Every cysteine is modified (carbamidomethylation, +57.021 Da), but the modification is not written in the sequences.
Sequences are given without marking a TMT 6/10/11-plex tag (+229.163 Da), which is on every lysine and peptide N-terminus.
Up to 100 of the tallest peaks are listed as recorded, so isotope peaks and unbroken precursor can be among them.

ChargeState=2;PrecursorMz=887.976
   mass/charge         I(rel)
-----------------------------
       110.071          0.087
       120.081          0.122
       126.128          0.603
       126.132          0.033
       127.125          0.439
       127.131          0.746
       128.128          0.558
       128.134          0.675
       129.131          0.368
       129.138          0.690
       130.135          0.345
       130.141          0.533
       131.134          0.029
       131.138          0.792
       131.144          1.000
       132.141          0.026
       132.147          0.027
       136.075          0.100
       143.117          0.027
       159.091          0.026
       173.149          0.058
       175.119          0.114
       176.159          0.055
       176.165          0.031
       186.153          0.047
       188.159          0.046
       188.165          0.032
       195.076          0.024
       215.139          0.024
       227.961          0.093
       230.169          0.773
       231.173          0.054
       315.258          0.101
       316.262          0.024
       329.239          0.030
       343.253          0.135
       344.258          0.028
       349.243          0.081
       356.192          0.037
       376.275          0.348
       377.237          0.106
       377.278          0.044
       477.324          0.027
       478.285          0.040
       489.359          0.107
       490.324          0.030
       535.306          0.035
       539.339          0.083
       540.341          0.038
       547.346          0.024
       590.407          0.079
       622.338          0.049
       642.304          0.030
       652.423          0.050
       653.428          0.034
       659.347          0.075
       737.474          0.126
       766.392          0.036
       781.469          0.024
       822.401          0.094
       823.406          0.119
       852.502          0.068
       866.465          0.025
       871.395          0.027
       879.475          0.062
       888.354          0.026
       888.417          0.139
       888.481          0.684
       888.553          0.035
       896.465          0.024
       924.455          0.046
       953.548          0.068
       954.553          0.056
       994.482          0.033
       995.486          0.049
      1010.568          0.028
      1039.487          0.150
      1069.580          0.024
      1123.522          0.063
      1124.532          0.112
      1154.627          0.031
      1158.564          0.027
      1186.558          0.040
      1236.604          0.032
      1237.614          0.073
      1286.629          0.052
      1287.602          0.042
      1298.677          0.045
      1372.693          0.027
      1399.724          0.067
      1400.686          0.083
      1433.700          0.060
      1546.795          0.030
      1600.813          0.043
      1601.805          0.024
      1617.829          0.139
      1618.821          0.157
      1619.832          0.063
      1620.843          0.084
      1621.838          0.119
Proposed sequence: LFGCDTAELYK (near certain)
Chemical formula: C75[13C]8H129N15[15N]2O23S; Calculated monoisotopic mass: 1773.9377 Da; Share of listed intensity explained: 69%; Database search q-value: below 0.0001; Precursor neutral mass: 1773.937 Da; Residues the ladder does not order: C4-D5
Assigned peaks: 376.275 y1 | 539.339 y2 | 652.423 y3 | 781.469 y4 | 852.502 y5 | 953.548 y6 | 343.253 b1 | 490.324 b2 | 547.346 b3 | 822.401 b5 | 994.482 b7 | 1123.522 b8 | 1236.604 b9 | 315.258 a1 | 879.475 precursor-NH3++ | 120.081 F immonium | 136.075 Y immonium | 230.169 whole tag | 126.128 reporter ion | 126.132 reporter ion | 127.125 reporter ion | 127.131 reporter ion | 128.128 reporter ion | 128.134 reporter ion | 129.131 reporter ion | 129.138 reporter ion | 130.135 reporter ion | 130.141 reporter ion | 131.134 reporter ion | 131.138 reporter ion | 131.144 reporter ion | 132.141 reporter ion isotope | 132.147 reporter ion isotope | 231.173 whole tag isotope | 316.262 a1 isotope | 344.258 b1 isotope | 377.278 y1 isotope | 540.341 y2 isotope | 653.428 y3 isotope | 954.553 y6 isotope

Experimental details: Origin (species): Drosophila melanogaster. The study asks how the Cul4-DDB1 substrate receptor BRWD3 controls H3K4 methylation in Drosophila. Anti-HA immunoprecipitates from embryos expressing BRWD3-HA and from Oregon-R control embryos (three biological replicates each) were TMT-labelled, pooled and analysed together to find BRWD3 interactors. Conditions of this sample: material: embryos; time: 18-24 h after egg laying; extract: anti-HA immunoprecipitation; mixed conditions: BRWD3-HA IP and Oregon-R control IP, 3 replicates each. The protease used was trypsin. Instrument and fragmentation method: Orbitrap Fusion, HCD.